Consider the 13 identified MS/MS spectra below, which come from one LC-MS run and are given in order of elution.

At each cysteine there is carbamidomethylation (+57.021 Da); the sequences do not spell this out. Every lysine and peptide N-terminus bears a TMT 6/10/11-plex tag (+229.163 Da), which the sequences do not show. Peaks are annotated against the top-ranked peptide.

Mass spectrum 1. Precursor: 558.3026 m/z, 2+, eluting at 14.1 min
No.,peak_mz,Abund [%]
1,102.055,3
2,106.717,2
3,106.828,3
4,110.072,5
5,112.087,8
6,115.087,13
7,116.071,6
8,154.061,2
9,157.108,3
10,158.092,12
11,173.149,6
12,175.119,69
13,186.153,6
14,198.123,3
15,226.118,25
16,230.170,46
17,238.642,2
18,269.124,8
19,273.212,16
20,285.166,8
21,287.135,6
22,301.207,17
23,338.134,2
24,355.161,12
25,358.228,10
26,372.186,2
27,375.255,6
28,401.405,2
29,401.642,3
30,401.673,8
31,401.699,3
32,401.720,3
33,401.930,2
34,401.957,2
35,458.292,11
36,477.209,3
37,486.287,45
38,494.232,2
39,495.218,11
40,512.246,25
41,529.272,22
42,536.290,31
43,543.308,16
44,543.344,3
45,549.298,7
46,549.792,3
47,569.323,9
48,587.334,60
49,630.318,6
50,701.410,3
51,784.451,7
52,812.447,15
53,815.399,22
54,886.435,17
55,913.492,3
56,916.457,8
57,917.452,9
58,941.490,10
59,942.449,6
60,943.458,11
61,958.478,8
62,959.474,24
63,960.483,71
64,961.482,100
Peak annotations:
175.119 → y1
529.272 → y4
630.318 → y5
815.399 → y7
301.207 → b1
358.228 → b2
486.287 → b3
587.334 → b4
812.447 → b6
941.490 → b7
157.108 → y1-H2O
158.092 → y1-NH3
287.135 → y2-NH3
512.246 → y4-NH3
569.323 → b4-H2O
273.212 → a1
458.292 → a3
784.451 → a6
913.492 → a7
549.298 → parent-H2O²⁺
549.792 → parent-NH3²⁺
198.123 → int PQ-CO
226.118 → int PQ
355.161 → int PQE
102.055 → E immonium
112.087 → R-NH3 immonium
230.170 → tag ion
Suggested sequence: AGQTPQER
Conf.: 0.99
Alternative assignments: none in contention
Molecular formula: C43[13C]4H79N14[15N]O16
Theoretical neutral mass: 1114.5934 Da
Share of listed intensity explained: 53%
Bonds covered: 6 of 7
Source protein: Fatty acyl-CoA reductase 1 (Far1, Q66H50)

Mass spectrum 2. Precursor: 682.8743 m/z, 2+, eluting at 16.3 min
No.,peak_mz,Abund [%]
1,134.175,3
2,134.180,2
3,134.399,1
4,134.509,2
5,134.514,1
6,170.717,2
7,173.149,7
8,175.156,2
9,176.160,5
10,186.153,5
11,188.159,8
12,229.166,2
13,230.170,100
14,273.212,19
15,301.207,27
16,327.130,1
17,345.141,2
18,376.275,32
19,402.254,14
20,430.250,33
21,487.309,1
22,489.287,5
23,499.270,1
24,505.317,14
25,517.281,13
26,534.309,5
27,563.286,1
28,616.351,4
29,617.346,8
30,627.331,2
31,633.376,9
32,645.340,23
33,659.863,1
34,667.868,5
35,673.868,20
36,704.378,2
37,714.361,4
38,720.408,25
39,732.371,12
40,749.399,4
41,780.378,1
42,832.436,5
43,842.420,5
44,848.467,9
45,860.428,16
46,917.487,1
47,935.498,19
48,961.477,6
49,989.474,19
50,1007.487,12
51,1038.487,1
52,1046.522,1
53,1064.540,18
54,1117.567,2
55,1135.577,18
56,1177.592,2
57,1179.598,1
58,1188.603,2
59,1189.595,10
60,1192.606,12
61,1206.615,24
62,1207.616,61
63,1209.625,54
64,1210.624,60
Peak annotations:
376.275 → y1
505.317 → y2
633.376 → y3
720.408 → y4
848.467 → y5
935.498 → y6
1064.540 → y7
301.207 → b1
430.250 → b2
517.281 → b3
645.340 → b4
732.371 → b5
860.428 → b6
989.474 → b7
487.309 → y2-H2O
616.351 → y3-NH3
917.487 → y6-H2O
1046.522 → y7-H2O
499.270 → b3-H2O
627.331 → b4-H2O
714.361 → b5-H2O
842.420 → b6-H2O
273.212 → a1
402.254 → a2
489.287 → a3
617.346 → a4
704.378 → a5
832.436 → a6
961.477 → a7
673.868 → parent-H2O²⁺
327.130 → int ESQ-H2O
345.141 → int ESQ
230.170 → tag ion
Suggested sequence: AESQSQEK
Conf.: 0.99
Alternative assignments: none in contention
Molecular formula: C51[13C]8H99N13[15N]2O21
Theoretical neutral mass: 1363.7349 Da
Share of listed intensity explained: 60%
Bonds covered: 7 of 7
Source protein: SH3 and PX domains 2A (Sh3pxd2a, A0ABK0LP68)

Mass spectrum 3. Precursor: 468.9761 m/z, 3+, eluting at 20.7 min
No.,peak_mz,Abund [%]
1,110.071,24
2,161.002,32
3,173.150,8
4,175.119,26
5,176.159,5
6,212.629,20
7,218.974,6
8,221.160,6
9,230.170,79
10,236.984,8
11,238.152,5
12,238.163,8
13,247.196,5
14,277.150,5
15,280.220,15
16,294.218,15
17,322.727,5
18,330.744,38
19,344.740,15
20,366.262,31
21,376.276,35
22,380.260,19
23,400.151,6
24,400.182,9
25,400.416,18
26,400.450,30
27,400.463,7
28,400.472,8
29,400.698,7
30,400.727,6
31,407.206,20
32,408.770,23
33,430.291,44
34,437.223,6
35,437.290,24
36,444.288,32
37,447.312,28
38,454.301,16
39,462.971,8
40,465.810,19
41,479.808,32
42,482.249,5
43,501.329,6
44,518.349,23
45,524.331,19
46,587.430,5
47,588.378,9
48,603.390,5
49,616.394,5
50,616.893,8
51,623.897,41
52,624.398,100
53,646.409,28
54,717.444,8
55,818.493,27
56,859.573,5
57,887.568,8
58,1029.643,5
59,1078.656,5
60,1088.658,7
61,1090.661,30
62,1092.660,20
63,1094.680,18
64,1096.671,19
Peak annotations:
376.276 → y1
447.312 → y2
518.349 → y3
646.409 → y5
717.444 → y6
818.493 → y7
587.430 → b1
294.218 → b1²⁺
344.740 → b2²⁺
380.260 → b3²⁺
408.770 → b4²⁺
887.568 → b5
444.288 → b5²⁺
479.808 → b6²⁺
1029.643 → b7
501.329 → y3-NH3
859.573 → a5
462.971 → parent-H2O³⁺
230.170 → tag ion
Suggested sequence: KTAGAAAK
Conf.: 0.99
Alternative assignments: none in contention
Molecular formula: C54[13C]12H116N13[15N]3O16
Theoretical neutral mass: 1403.9069 Da
Share of listed intensity explained: 35%
Bonds covered: 7 of 7
Source protein: Histone H1.1 (H1-1, D4A3K5)

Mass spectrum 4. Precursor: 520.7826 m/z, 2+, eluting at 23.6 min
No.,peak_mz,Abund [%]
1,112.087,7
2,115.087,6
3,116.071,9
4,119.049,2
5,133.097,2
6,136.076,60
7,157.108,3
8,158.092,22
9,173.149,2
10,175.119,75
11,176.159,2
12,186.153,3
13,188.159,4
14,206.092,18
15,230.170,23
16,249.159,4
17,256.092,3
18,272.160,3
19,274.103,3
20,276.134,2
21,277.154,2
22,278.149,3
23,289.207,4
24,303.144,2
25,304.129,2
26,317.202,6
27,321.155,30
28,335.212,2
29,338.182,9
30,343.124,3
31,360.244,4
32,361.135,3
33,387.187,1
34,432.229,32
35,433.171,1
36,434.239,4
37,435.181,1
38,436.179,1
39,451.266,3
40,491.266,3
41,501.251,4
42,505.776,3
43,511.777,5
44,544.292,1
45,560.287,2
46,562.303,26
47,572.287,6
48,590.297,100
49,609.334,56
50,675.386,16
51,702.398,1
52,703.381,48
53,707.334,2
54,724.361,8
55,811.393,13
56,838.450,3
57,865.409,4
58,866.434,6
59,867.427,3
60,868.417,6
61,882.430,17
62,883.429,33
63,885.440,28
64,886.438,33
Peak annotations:
175.119 → y1
338.182 → y2
451.266 → y3
609.334 → y5
724.361 → y6
317.202 → b1
432.229 → b2
590.297 → b4
703.381 → b5
157.108 → y1-H2O
158.092 → y1-NH3
321.155 → y2-NH3
434.239 → y3-NH3
707.334 → y6-NH3
501.251 → b3-H2O
572.287 → b4-H2O
289.207 → a1
491.266 → a3
562.303 → a4
675.386 → a5
511.777 → parent-H2O²⁺
249.159 → int IY-CO
256.092 → int DSA-H2O
272.160 → int SAI
274.103 → int DSA
277.154 → int IY
387.187 → int DSAI
112.087 → R-NH3 immonium
136.076 → Y immonium
230.170 → tag ion
Suggested sequence: SDSAIYR
Conf.: 0.98
Alternative assignments: none in contention
Molecular formula: C42[13C]4H74N11[15N]O15
Theoretical neutral mass: 1039.5501 Da
Share of listed intensity explained: 72%
Bonds covered: 5 of 6
Source protein: Junctional adhesion molecule C (Jam3, Q68FQ2)

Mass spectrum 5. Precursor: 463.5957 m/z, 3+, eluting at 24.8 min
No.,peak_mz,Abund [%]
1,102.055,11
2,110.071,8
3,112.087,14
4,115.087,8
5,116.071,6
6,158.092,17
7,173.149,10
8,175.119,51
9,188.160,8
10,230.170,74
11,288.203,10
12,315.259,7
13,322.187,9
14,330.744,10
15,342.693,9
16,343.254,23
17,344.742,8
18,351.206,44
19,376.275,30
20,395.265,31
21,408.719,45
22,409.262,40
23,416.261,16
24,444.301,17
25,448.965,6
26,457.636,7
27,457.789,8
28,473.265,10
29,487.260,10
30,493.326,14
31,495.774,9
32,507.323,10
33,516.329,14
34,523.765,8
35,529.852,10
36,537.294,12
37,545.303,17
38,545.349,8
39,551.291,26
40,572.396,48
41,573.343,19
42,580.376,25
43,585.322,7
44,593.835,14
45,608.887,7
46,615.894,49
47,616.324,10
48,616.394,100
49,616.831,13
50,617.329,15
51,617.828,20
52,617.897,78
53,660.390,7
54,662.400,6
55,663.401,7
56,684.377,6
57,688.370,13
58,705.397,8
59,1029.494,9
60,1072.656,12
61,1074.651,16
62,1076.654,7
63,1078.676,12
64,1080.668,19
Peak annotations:
175.119 → y1
288.203 → y2
416.261 → y3
545.303 → y4
351.206 → y5²⁺
408.719 → y6²⁺
523.765 → y8²⁺
343.254 → b1
444.301 → b2
573.343 → b3
688.370 → b4
487.260 → b6²⁺
551.291 → b7²⁺
158.092 → y1-NH3
684.377 → y5-NH3
342.693 → y5-NH3²⁺
1029.494 → y8-NH3
315.259 → a1
545.349 → a3
102.055 → E immonium
112.087 → R-NH3 immonium
230.170 → tag ion
Suggested sequence: LTEDREQIR
Conf.: 0.99
Alternative assignments: none in contention
Molecular formula: C55[13C]4H102N17[15N]O20
Theoretical neutral mass: 1387.7622 Da
Share of listed intensity explained: 38%
Bonds covered: 8 of 8

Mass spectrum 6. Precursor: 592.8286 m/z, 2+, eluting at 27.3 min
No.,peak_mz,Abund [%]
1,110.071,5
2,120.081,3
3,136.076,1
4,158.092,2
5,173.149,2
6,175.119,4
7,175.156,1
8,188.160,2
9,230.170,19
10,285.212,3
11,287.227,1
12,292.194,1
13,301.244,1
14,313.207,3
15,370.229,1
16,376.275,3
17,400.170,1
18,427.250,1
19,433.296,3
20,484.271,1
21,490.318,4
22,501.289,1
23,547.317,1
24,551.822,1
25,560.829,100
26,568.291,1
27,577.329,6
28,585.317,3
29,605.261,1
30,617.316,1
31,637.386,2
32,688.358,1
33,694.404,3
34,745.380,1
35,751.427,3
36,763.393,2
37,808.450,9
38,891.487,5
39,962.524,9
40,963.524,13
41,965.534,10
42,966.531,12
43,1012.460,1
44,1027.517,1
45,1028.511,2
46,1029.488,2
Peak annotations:
376.275 → y1
433.296 → y2
490.318 → y3
637.386 → y4
694.404 → y5
751.427 → y6
808.450 → y7
370.229 → b2-CH4SO
427.250 → b3-CH4SO
484.271 → b4-CH4SO
688.358 → b6-CH4SO
745.380 → b7-CH4SO
560.829 → parent-CH4SO²⁺
120.081 → F immonium
230.170 → tag ion
Suggested sequence: M[Oxidation]GGGFGGK
Conf.: 0.90
Alternative assignments: none in contention
Molecular formula: C46[13C]8H87N11[15N]2O14S
Theoretical neutral mass: 1183.6425 Da
Share of listed intensity explained: 60%
Bonds covered: 7 of 7
Source protein: Xanthine dehydrogenase/oxidase (Xdh, P22985)

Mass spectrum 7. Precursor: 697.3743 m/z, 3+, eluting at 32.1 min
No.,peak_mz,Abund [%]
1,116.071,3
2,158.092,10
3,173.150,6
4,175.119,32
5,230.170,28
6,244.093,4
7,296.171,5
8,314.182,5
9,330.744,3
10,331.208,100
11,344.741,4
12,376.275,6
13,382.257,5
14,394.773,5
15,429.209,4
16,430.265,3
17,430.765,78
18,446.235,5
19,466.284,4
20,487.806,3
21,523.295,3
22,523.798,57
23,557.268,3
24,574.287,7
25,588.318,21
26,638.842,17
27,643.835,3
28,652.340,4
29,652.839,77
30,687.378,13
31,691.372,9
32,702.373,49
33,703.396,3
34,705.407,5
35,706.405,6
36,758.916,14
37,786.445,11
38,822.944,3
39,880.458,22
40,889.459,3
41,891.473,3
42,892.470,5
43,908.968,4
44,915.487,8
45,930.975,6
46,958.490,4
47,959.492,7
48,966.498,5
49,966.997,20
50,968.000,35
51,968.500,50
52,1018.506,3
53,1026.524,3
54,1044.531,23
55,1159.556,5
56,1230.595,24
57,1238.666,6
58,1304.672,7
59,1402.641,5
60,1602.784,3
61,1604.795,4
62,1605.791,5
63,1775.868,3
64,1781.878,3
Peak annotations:
175.119 → y1
331.208 → y3
446.235 → y4
687.378 → y6
786.445 → y7
915.487 → y8
1044.531 → y9
1159.556 → y10
1230.595 → y11
1402.641 → y13
344.741 → b2²⁺
430.765 → b4²⁺
466.284 → b5²⁺
523.798 → b6²⁺
588.318 → b7²⁺
1304.672 → b8
652.839 → b8²⁺
702.373 → b9²⁺
758.916 → b10²⁺
822.944 → b11²⁺
880.458 → b12²⁺
908.968 → b13²⁺
158.092 → y1-NH3
314.182 → y3-NH3
429.209 → y4-NH3
557.268 → y5-NH3
1026.524 → y9-H2O
643.835 → b8-H2O²⁺
691.372 → parent-H2O³⁺
244.093 → int QD
230.170 → tag ion
Suggested sequence: TKGDADEEVIQDGVR
Conf.: 0.98
Alternative assignments: none in contention
Molecular formula: C82[13C]8H150N22[15N]2O32
Theoretical neutral mass: 2089.1057 Da
Share of listed intensity explained: 72%
Bonds covered: 12 of 14
Source protein: Iron-sulfur cluster assembly 1 homolog, mitochondrial (Isca1, Q80W96)

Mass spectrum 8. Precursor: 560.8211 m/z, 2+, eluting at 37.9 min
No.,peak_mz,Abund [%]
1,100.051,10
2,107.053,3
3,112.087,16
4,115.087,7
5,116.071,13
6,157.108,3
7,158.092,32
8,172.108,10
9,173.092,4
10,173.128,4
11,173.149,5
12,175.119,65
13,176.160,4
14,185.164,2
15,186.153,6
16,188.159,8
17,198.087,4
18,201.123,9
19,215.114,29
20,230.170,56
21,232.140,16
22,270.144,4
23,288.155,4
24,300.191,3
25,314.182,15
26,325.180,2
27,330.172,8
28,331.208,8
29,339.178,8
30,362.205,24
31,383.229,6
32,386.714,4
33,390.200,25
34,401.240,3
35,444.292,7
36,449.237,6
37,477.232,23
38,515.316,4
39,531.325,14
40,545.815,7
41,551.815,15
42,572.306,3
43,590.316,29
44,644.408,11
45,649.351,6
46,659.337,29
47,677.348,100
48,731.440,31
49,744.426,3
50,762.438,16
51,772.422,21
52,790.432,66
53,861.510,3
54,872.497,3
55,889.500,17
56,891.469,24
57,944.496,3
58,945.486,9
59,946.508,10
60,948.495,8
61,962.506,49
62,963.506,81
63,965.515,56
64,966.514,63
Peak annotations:
175.119 → y1
232.140 → y2
331.208 → y3
444.292 → y4
531.325 → y5
644.408 → y6
731.440 → y7
390.200 → b1
477.232 → b2
590.316 → b3
677.348 → b4
790.432 → b5
889.500 → b6
157.108 → y1-H2O
158.092 → y1-NH3
215.114 → y2-NH3
314.182 → y3-NH3
572.306 → b3-H2O
659.337 → b4-H2O
772.422 → b5-H2O
362.205 → a1
449.237 → a2
649.351 → a4
762.438 → a5
861.510 → a6
551.815 → parent-H2O²⁺
173.128 → int SL-CO
201.123 → int SL
270.144 → int SLS-H2O
288.155 → int SLS
300.191 → int SLV
401.240 → int SLSL
112.087 → R-NH3 immonium
230.170 → tag ion
Suggested sequence: CSLSLVGR
Conf.: 0.99
Alternative assignments: none in contention
Molecular formula: C44[13C]4H86N13[15N]O14S
Theoretical neutral mass: 1119.6273 Da
Share of listed intensity explained: 63%
Bonds covered: 7 of 7
Source protein: Four and a half LIM domains protein 2 (Fhl2, O35115)

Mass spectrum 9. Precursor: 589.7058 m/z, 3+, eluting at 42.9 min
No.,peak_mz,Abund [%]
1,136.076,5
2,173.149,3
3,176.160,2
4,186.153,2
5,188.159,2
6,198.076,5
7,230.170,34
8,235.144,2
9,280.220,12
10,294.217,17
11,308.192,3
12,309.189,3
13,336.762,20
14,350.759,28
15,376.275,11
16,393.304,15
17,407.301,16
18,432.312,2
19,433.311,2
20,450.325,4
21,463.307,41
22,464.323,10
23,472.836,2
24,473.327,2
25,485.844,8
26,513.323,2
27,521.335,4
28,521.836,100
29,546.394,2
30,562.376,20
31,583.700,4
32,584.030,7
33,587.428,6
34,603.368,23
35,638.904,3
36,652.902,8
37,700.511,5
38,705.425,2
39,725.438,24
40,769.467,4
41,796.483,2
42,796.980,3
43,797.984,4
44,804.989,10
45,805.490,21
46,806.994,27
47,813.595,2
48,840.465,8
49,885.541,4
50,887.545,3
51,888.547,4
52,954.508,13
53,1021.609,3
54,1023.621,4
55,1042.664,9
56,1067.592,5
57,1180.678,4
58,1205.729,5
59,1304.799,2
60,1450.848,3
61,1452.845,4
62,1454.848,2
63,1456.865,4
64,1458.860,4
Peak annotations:
376.275 → y1
463.307 → y2
562.376 → y3
725.438 → y4
840.465 → y5
954.508 → y6
1067.592 → y7
1180.678 → y8
587.428 → b1
294.217 → b1²⁺
700.511 → b2
350.759 → b2²⁺
813.595 → b3
407.301 → b3²⁺
464.323 → b4²⁺
1042.664 → b5
521.836 → b5²⁺
1205.729 → b6
603.368 → b6²⁺
1304.799 → b7
652.902 → b7²⁺
513.323 → b5-NH3²⁺
583.700 → parent-H2O³⁺
584.030 → parent-NH3³⁺
136.076 → Y immonium
230.170 → tag ion
Suggested sequence: KLINDYVSK
Conf.: 0.99
Alternative assignments: none in contention
Molecular formula: C73[13C]12H142N15[15N]3O21
Theoretical neutral mass: 1766.0911 Da
Share of listed intensity explained: 66%
Bonds covered: 8 of 8

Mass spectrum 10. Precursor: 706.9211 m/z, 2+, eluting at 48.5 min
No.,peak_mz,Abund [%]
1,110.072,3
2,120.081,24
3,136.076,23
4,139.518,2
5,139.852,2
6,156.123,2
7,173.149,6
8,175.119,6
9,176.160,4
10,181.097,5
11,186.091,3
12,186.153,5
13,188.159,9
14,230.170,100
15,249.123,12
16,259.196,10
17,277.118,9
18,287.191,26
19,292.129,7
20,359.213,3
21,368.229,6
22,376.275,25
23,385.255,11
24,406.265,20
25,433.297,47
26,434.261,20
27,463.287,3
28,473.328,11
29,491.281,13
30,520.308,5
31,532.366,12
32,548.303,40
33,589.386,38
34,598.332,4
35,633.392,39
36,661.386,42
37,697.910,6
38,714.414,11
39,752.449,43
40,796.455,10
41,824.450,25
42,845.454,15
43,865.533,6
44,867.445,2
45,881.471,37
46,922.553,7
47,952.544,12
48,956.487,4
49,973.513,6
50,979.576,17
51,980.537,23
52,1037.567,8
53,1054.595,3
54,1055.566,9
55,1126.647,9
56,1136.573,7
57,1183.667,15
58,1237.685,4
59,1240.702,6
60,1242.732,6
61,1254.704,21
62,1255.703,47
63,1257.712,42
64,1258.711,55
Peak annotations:
376.275 → y1
433.297 → y2
532.366 → y3
589.386 → y4
752.449 → y5
865.533 → y6
922.553 → y7
979.576 → y8
1126.647 → y9
287.191 → b1
434.261 → b2
491.281 → b3
548.303 → b4
661.386 → b5
824.450 → b6
881.471 → b7
980.537 → b8
1037.567 → b9
259.196 → a1
406.265 → a2
463.287 → a3
520.308 → a4
633.392 → a5
796.455 → a6
952.544 → a8
697.910 → parent-H2O²⁺
120.081 → F immonium
136.076 → Y immonium
230.170 → tag ion
Suggested sequence: GFGGIYGVGK
Conf.: 0.99
Alternative assignments: none in contention
Molecular formula: C61[13C]8H107N13[15N]2O16
Theoretical neutral mass: 1411.8229 Da
Share of listed intensity explained: 66%
Bonds covered: 9 of 9
Source protein: Aminopeptidase-like 1 (Npepl1, A0A8I5Y6D5)

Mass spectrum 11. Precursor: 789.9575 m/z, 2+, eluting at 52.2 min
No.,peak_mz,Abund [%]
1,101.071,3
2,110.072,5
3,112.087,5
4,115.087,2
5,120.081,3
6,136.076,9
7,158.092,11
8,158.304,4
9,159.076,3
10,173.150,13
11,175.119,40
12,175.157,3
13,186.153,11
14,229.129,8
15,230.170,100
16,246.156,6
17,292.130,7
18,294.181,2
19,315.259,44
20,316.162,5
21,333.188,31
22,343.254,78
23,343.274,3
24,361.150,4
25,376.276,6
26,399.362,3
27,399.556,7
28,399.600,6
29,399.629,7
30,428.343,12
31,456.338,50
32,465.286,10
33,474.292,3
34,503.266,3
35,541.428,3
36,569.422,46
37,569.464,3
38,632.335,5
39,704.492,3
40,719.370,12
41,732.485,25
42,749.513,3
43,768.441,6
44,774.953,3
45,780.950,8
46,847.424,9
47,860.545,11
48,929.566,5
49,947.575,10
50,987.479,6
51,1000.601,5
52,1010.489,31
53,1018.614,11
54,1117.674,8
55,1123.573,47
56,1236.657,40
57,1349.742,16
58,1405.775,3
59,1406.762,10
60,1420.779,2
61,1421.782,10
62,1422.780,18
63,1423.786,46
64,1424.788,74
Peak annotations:
175.119 → y1
246.156 → y2
333.188 → y3
632.335 → y6
719.370 → y7
847.424 → y8
1010.489 → y9
1123.573 → y10
1236.657 → y11
343.254 → b1
456.338 → b2
569.422 → b3
732.485 → b4
860.545 → b5
947.575 → b6
1018.614 → b7
1117.674 → b8
158.092 → y1-NH3
229.129 → y2-NH3
316.162 → y3-NH3
929.566 → b6-H2O
1000.601 → b7-H2O
315.259 → a1
428.343 → a2
541.428 → a3
704.492 → a4
780.950 → parent-H2O²⁺
159.076 → int SA
292.130 → int YQ
101.071 → Q immonium
112.087 → R-NH3 immonium
136.076 → Y immonium
230.170 → tag ion
Suggested sequence: LILYQSAVESAR
Conf.: 0.99
Alternative assignments: none in contention
Molecular formula: C68[13C]4H120N17[15N]O21
Theoretical neutral mass: 1577.8980 Da
Share of listed intensity explained: 70%
Bonds covered: 11 of 11
Source protein: Coiled-coil and C2 domain-containing protein 1A (Cc2d1a, Q66HA5)

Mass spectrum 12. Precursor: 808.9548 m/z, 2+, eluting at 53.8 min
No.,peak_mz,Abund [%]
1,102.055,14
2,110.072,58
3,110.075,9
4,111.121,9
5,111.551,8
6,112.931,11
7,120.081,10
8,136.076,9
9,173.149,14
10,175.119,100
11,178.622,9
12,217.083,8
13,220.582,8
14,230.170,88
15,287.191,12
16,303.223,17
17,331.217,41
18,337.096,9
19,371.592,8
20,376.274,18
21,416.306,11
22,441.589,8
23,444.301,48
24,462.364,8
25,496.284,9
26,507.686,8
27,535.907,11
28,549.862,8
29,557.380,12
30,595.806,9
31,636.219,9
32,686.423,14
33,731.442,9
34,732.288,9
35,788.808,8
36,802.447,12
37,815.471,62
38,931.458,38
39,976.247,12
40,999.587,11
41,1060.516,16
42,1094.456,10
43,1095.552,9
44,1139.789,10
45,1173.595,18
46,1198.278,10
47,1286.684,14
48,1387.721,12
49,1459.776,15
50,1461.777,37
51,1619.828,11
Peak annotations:
175.119 → y1
802.447 → y7
1060.516 → y9
1173.595 → y10
1286.684 → y11
331.217 → b1
444.301 → b2
557.380 → b3
686.423 → b4
815.471 → b5
999.587 → b7
303.223 → a1
416.306 → a2
102.055 → E immonium
230.170 → tag ion
Suggested sequence: TLLEELASQLDR
Conf.: 0.99
Alternative assignments: none in contention
Molecular formula: C67[13C]4H122N17[15N]O24
Theoretical neutral mass: 1615.8984 Da
Share of listed intensity explained: 51%
Bonds covered: 7 of 11
Source protein: Golgin subfamily A member 4 (Golga4, Q5U4E6)

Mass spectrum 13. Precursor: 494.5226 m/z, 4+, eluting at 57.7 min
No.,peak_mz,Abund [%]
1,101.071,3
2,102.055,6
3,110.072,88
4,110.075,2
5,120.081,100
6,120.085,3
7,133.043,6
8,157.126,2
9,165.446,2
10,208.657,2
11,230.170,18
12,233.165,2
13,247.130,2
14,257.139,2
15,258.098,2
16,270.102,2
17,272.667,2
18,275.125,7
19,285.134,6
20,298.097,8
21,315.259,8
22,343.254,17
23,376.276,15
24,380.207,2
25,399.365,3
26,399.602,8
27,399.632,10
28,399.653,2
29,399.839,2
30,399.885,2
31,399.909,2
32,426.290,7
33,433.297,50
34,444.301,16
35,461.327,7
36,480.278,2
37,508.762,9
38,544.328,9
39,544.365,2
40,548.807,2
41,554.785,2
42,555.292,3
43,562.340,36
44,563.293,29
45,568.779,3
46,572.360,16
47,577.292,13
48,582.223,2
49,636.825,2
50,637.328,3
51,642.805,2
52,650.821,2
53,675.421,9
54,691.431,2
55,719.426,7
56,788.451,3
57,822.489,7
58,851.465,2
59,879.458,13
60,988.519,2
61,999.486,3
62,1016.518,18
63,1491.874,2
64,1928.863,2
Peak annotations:
376.276 → y1
433.297 → y2
562.340 → y3
675.421 → y4
822.489 → y5
480.278 → y6²⁺
548.807 → y7²⁺
343.254 → b1
444.301 → b2
572.360 → b3
719.426 → b4
879.458 → b5
1016.518 → b6
508.762 → b6²⁺
577.292 → b7²⁺
650.821 → b8²⁺
544.328 → y3-H2O
272.667 → y3-H2O²⁺
426.290 → b2-H2O
999.486 → b6-NH3
568.779 → b7-NH3²⁺
315.259 → a1
544.365 → a3
691.431 → a4
851.465 → a5
988.519 → a6
247.130 → int HH-CO
257.139 → int HF-CO
270.102 → int CH-CO
275.125 → int HH
285.134 → int HF
298.097 → int CH
582.223 → int FCHH
101.071 → Q immonium
102.055 → E immonium
110.072 → H immonium
120.081 → F immonium
133.043 → C(cam) immonium
230.170 → tag ion
Suggested sequence: ITQFCHHFLEGK
Conf.: 0.99
Alternative assignments: none in contention
Molecular formula: C85[13C]8H141N21[15N]2O22S
Theoretical neutral mass: 1974.0551 Da
Share of listed intensity explained: 84%
Bonds covered: 11 of 11
Source protein: Protein disulfide-isomerase (P4hb, P04785)

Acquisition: Biological source: Rattus norvegicus. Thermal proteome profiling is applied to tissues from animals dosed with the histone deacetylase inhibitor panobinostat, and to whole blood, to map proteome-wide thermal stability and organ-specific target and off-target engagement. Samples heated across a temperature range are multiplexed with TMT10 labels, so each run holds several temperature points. Heated tissue or blood lysates processed with modified SP3, trypsin digestion, TMT10 labelling; shotgun LC-MS/MS on Q Exactive and Orbitrap Fusion Lumos. The peptides come from proteins digested with trypsin. Fragmented using HCD.